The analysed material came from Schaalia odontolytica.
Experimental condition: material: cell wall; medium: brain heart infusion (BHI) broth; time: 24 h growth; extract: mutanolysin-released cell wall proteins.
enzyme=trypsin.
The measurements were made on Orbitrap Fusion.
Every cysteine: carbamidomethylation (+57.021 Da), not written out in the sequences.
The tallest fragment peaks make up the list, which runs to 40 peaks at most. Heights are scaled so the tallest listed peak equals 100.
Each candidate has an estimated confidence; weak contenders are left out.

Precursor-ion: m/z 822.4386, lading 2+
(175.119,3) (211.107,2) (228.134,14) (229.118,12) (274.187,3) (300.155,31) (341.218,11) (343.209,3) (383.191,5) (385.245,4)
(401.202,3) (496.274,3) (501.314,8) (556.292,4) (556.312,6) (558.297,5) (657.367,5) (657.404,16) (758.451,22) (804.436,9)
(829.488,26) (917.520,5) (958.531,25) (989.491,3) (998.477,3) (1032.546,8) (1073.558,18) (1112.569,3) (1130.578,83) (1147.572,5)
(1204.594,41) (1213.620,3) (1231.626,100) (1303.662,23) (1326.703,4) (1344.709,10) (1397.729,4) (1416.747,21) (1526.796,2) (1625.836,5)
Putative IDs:
- LDALTGDEATGVNIVR - fairly confident
Modifications: none; Chemical formula: C69H118N20O26; Mass error: +6.1 ppm; Bond coverage: 12 of 15; Observed mass: 1642.863 Da; Order taken from the database: L1-D2, G11-V12, N13-I14
Assigned peaks:
(175.119,3)[y1] (211.107,2)[b2-H2O] (228.134,14)[int NI] (229.118,12)[b2] (274.187,3)[y2] (300.155,31)[b3] (341.218,11)[?] (343.209,3)[?] (383.191,5)[?] (385.245,4)[?]
(401.202,3)[int DALT] (496.274,3)[b5-H2O] (501.314,8)[y4] (556.292,4)[?] (556.312,6)[?] (558.297,5)[?] (657.367,5)[?] (657.404,16)[y6] (758.451,22)[y7] (804.436,9)[?]
(829.488,26)[y8] (917.520,5)[?] (958.531,25)[y9] (989.491,3)[?] (998.477,3)[?] (1032.546,8)[?] (1073.558,18)[y10] (1112.569,3)[y11-H2O] (1130.578,83)[y11] (1147.572,5)[?]
(1204.594,41)[?] (1213.620,3)[y12-H2O] (1231.626,100)[y12] (1303.662,23)[?] (1326.703,4)[y13-H2O] (1344.709,10)[y13] (1397.729,4)[y14-H2O] (1416.747,21)[?] (1526.796,2)[?] (1625.836,5)[?]